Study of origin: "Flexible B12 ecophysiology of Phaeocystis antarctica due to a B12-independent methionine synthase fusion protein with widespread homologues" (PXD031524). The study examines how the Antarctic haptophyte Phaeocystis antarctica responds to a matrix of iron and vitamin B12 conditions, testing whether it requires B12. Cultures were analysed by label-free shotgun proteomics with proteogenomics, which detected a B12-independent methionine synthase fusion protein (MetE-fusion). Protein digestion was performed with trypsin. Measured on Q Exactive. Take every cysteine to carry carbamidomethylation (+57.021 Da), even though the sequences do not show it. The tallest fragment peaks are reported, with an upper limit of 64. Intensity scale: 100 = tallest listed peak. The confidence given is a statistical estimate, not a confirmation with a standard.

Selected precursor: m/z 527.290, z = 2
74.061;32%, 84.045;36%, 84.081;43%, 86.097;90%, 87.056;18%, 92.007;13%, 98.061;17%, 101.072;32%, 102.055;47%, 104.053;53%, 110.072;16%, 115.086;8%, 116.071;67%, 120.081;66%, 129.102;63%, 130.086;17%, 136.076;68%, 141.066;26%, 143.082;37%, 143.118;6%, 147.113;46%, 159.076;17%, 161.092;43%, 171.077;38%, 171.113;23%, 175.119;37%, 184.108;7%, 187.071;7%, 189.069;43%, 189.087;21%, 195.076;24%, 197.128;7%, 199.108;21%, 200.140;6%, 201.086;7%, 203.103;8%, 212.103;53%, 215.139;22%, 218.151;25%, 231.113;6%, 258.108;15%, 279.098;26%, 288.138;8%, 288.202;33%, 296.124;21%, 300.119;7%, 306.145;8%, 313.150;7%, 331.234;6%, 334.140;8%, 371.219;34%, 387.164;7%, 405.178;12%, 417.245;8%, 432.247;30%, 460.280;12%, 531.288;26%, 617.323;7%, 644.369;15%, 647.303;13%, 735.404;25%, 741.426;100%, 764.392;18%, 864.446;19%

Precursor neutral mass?
Multiplying (m/z − 1.00728) by 2 gives a neutral mass of 1052.565 Da.

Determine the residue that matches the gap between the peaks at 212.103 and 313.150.
Delta = 101.047; match: threonine (T) (residue mass 101.048).

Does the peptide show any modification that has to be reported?
No modifications to list.

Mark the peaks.
175.12 [y1], 417.25 [y3], 531.29 [y4], 644.37 [y5], 741.43 [y6], 371.22 [y6^2], 212.10 [b2], 313.15 [b3], 195.08 [b2-NH3], 296.12 [b3-NH3], 87.06 [a1], 184.11 [a2], 74.06 [T immonium], 84.05 [E-H2O immonium], 86.10 [L/I immonium], 102.06 [E immonium]

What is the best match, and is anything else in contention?
NPTPLNLER
Confidence in the match: 0.99
Other possibilities: nothing close

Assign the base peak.
The annotation at m/z 741.426 is y6, which stands for the last 6 residues (PLNLER), charge 1+.

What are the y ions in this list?
y1, y3, y4, y5 and y6.